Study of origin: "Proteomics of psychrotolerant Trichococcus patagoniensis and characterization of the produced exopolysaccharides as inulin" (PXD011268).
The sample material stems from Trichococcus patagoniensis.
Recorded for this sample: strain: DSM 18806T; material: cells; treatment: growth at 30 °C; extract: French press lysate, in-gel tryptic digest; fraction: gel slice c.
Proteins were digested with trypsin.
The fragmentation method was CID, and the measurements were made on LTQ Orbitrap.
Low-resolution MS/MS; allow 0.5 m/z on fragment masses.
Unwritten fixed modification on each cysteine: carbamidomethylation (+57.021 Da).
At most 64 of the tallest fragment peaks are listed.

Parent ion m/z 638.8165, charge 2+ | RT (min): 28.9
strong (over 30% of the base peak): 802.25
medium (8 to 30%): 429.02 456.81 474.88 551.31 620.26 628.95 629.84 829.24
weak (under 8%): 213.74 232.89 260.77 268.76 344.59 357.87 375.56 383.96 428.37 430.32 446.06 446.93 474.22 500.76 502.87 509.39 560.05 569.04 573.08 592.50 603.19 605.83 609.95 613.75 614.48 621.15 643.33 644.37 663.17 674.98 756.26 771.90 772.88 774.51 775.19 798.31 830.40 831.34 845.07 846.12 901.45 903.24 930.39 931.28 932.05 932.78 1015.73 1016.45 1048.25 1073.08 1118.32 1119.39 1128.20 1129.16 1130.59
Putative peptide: EMDVPAGPLYGK
Match confidence: 0.95
PTMs: none | Cleavages seen: 4 of 11 | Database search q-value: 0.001 | Neutral mass: 1275.618 Da | Residues the ladder does not order: E1-M2, P5-A6, G7-K12
Fragment matches: y8 = 802.25, y9 +V = 901.45, y10 +D = 1016.45, b4 = 474.88, b6 +PA = 643.33, b6 isotope = 644.37